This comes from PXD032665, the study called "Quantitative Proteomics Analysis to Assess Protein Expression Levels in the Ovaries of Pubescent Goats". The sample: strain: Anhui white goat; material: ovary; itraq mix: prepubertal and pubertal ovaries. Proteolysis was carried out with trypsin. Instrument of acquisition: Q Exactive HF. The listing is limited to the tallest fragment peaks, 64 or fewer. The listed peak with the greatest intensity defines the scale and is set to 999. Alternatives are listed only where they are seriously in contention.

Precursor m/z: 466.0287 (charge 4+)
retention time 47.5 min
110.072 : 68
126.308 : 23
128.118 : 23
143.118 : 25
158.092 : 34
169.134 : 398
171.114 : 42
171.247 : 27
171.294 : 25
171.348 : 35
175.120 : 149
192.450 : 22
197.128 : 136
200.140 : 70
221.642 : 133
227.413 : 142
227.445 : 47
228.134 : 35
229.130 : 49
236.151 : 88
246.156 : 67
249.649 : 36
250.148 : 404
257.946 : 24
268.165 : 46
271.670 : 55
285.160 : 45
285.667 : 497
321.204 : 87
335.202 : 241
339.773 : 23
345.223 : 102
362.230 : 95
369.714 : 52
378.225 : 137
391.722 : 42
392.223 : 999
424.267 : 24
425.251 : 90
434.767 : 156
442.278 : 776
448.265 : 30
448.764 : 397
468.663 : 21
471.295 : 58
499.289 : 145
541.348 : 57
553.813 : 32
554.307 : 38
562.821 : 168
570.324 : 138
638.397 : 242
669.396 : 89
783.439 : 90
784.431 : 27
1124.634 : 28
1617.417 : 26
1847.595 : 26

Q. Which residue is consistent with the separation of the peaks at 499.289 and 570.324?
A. The residue mass of alanine (A) is 71.037, which matches the gap of 71.035.

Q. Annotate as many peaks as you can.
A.
175.120 → y1
246.156 → y2
345.223 → y3
442.278 → y4
221.642 → y4 2+
541.348 → y5
638.397 → y6
362.230 → b1
499.289 → b2
250.148 → b2 2+
570.324 → b3
285.667 → b3 2+
669.396 → b4
335.202 → b4 2+
783.439 → b5
392.223 → b5 2+
448.764 → b6 2+
1124.634 → b8
562.821 → b8 2+
158.092 → y1-NH3
229.130 → y2-NH3
424.267 → y4-H2O
425.251 → y4-NH3
553.813 → b8-H2O 2+
554.307 → b8-NH3 2+
471.295 → a2
143.118 → internal AV-CO
169.134 → internal VP-CO
171.114 → internal AV
197.128 → internal VP
200.140 → internal NL-CO
228.134 → internal NL
268.165 → internal PVA
110.072 → imm. H

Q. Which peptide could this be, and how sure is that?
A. [+304.2054]-GHAVNLLDVPVPVAR
Match probability: 99%
Other possibilities: none found

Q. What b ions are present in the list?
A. b1, b2, b3, b4, b5, b6 and b8.

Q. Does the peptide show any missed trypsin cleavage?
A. None present.